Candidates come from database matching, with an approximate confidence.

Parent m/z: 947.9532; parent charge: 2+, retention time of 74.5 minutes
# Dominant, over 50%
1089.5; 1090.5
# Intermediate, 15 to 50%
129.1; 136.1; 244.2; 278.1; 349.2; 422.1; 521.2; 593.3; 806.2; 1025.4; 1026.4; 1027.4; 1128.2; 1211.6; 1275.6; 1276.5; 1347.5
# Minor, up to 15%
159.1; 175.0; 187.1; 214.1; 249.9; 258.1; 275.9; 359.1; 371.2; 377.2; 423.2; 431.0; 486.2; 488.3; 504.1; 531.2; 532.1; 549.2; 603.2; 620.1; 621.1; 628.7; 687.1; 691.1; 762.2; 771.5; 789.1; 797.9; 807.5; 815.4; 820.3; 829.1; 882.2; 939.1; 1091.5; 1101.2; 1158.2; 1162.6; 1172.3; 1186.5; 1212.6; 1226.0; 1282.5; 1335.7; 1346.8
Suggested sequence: GDVNYAWPTAEVAVM(ox)GAK (prob. 90%)
PTMs: oxidation on M15
Precursor error: -0.7 ppm
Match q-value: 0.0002
Precursor neutral mass: 1893.892 Da
Peak identities:
imm Y: 136.1
imm W: 159.1
a3: 244.2
y3-NH3: 258.1
y4: 422.1
y5-NH3: 504.1
y5: 521.2
b5-H2O: 531.2
b5-NH3: 532.1
b5: 549.2
b6-NH3: 603.2
b6: 620.1
y7: 691.1
b7: 806.2
y8: 820.3
prec-H2O^2: 939.1
y11: 1089.5
y11 isotope: 1090.5
b11-H2O: 1186.5
y12: 1275.6
y12 isotope: 1276.5

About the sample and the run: The biological source of the sample is Xenopus laevis. Conditions of this sample: material: egg extract; extract: biotinylated H3.3 N-terminal tail peptide pull-down, streptavidin beads. Digestion was done with trypsin. The spectra come from Orbitrap Fusion, and fragmentation was by HCD. The fragment scans are low resolution (about ±0.5 m/z).